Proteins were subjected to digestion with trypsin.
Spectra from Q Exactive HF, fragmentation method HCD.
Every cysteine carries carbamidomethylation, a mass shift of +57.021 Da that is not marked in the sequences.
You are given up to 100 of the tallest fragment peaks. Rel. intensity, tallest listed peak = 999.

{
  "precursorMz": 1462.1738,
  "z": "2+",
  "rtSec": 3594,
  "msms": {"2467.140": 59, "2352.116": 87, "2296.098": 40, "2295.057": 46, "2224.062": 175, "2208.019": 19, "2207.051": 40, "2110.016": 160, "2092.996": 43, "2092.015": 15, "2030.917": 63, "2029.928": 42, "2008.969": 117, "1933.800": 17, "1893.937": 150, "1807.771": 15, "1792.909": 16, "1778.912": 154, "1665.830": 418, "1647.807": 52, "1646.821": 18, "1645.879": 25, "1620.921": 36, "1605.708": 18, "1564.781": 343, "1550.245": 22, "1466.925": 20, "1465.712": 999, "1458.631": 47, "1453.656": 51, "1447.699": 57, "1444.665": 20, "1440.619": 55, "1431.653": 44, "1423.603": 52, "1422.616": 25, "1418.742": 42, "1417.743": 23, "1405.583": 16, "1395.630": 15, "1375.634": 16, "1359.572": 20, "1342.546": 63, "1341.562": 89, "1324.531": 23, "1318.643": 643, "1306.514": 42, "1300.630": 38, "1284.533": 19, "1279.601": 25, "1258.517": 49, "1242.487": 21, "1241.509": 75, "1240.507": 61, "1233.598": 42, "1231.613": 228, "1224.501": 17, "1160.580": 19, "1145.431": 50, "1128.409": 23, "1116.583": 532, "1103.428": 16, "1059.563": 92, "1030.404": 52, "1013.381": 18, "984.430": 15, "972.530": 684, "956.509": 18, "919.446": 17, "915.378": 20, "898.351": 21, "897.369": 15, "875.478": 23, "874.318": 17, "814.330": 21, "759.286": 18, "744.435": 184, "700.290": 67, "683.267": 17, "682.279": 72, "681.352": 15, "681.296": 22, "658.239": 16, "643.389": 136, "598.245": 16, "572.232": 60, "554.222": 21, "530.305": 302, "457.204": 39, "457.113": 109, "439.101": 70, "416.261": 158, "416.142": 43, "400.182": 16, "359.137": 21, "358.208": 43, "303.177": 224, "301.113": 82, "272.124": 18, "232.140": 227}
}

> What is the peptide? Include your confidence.
GVDGQDGANTDDLTVFSDGSPMTLNLAGR
Certainty: 0.99
Alternative assignments: n/a

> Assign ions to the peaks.
232.14 = y2, 303.18 = y3, 416.26 = y4, 530.31 = y5, 643.39 = y6, 744.44 = y7, 875.48 = y8, 972.53 = y9, 1059.56 = y10, 1116.58 = y11, 1231.61 = y12, 1318.64 = y13, 1465.71 = y14, 1564.78 = y15, 1665.83 = y16, 1778.91 = y17, 1893.94 = y18, 2008.97 = y19, 2110.02 = y20, 2224.06 = y21, 2352.12 = y23, 2467.14 = y24, 272.12 = b3, 457.20 = b5, 572.23 = b6, 700.29 = b8, 814.33 = b9, 915.38 = b10, 1030.40 = b11, 1145.43 = b12, 1258.52 = b13, 1359.57 = b14, 1458.63 = b15, 1605.71 = b16, 1807.77 = b18, 1300.63 = y13-18, 1447.70 = y14-18, 1647.81 = y16-18, 2092.02 = y20-18, 2093.00 = y20-17, 554.22 = b6-18, 682.28 = b8-18, 683.27 = b8-17, 897.37 = b10-18, 898.35 = b10-17, 1013.38 = b11-17, 1128.41 = b12-17, 1240.51 = b13-18, 1341.56 = b14-18, 1342.55 = b14-17, 1440.62 = b15-18, 1933.80 = b20-18, 1453.66 = prec-17^2, 301.11 = int DGQ, 400.18 = int VDGQ, 416.14 = int DGQD, 1241.51 = b13-18+i

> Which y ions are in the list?
y2, y3, y4, y5, y6, y7, y8, y9, y10, y11, y12, y13, y14, y15, y16, y17, y18, y19, y20, y21, y23 and y24.